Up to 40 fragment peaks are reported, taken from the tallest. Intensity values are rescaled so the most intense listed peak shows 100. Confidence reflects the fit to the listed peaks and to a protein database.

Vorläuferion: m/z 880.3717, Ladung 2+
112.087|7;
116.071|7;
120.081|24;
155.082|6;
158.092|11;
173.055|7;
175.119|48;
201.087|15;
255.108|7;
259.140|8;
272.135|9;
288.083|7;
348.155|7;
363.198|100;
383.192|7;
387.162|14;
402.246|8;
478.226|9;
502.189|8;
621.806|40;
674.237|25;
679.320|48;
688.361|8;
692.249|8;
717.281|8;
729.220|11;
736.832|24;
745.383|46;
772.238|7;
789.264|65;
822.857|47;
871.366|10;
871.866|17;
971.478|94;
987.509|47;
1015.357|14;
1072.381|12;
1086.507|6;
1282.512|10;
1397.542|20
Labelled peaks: 112.09 -> imm R-NH3; 155.08 -> int GP; 158.09 -> y1-NH3; 173.06 -> b2; 175.12 -> y1; 259.14 -> y2-NH3; 272.14 -> int DR; 288.08 -> b3; 363.20 -> y3; 383.19 -> int GPID; 387.16 -> int DDR; 478.23 -> y4; 502.19 -> int DDDR; 621.81 -> y11^2+; 674.24 -> b6; 679.32 -> y12^2+; 688.36 -> y6; 736.83 -> y13^2+; 745.38 -> y7; 772.24 -> b7-NH3; 789.26 -> b7; 822.86 -> y15^2+; 871.37 -> precursor-H2O^2+; 871.87 -> precursor-H2O^2+ 13C; 971.48 -> y9; 1015.36 -> b9; 1072.38 -> b10; 1086.51 -> y10; 1282.51 -> b12; 1397.54 -> b13
Proposed sequence: DGDDDRDPEGPIDSTR (confidence 99%)
Theoretical neutral mass: 1758.7293 Da | Precursor mass error: -0.2 ppm | Cleavages seen: 12 of 15 | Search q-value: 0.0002 | Source protein: Gas vesicle protein (Synpcc7942_1253, Q31NT6) | Location: 44-59 | Neutral mass: 1758.729 Da | Order taken from the database: P8-E9, P11-I12, S14-T15

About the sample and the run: The sample was taken from Synechococcus elongatus PCC 7942 = FACHB-805. Sample details: strain: PCC 7942; material: isolated thylakoid membranes; genotype: wild type; medium: BG11; treatment: growth light (40 µmol photons m-2 s-1); time: 14 days. The proteins had been digested by trypsin. Instrument | Q Exactive.